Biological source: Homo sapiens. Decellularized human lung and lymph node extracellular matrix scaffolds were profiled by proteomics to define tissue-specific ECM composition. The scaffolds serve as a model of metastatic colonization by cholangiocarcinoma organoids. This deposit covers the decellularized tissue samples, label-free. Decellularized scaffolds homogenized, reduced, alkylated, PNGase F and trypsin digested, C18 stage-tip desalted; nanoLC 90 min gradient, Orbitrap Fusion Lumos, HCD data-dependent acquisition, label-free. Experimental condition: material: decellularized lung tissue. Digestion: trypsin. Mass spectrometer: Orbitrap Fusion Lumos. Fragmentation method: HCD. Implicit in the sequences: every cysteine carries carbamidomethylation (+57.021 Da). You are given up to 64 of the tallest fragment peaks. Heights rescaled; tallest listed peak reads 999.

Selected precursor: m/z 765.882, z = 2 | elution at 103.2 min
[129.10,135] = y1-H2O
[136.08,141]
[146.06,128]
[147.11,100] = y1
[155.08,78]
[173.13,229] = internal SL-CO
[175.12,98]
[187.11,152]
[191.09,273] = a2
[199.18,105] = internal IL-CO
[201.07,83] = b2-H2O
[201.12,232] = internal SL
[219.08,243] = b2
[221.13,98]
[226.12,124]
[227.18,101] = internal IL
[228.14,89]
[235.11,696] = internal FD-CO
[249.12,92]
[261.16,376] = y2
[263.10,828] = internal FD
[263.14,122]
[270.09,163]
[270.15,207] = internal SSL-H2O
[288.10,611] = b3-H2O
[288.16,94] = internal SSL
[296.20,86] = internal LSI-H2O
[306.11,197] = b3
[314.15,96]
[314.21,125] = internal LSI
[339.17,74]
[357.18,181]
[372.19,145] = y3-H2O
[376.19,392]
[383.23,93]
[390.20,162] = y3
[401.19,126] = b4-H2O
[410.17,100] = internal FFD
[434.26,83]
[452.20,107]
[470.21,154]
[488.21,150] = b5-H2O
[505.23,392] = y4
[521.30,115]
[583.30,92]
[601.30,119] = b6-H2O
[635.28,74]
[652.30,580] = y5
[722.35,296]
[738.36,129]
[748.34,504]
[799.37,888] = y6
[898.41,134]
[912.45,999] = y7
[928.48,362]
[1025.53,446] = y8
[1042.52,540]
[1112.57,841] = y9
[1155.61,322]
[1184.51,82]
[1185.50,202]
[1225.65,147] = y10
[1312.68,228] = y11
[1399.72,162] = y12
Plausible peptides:
1. MSSLSILFFDENK - confident, 99%
PTMs: none | Elemental formula: C69H107N15O22S | Monoisotopic mass: 1529.7436 Da | Intensity explained: 66% | Bonds covered: 12 of 12 | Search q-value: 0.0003 | Protein match: Bone morphogenetic protein 3 (BMP3, P12645) | Species: Homo sapiens | Order not fixed by the main ion series: none